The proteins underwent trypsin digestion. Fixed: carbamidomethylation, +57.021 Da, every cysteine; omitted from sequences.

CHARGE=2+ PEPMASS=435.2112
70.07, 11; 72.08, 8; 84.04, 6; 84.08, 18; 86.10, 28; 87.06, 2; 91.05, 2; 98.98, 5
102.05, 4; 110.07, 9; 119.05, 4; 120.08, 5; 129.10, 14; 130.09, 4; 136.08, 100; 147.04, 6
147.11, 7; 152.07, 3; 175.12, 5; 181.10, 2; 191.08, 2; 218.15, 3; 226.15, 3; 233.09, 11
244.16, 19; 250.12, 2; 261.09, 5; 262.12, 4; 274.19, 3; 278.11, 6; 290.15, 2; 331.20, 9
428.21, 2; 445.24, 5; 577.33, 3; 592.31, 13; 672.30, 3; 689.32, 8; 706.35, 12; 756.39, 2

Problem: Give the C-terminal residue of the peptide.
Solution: Lysine (K)

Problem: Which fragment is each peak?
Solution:
147.11	y1 +K
244.16	y2 +P
331.20	y3 +S
445.24	y4 +N
592.31	y5 +F
706.35	y6 +N
278.11	b2 +YN
129.10	y1-H2O
130.09	y1-NH3
226.15	y2-H2O
428.21	y4-NH3
689.32	y6-NH3
261.09	b2-NH3
250.12	a2
262.12	int. NF
70.07	immonium P
84.08	immonium K-NH3
87.06	immonium N
120.08	immonium F
136.08	immonium Y

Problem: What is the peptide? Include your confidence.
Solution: YNFNSPK
Probability correct: 99%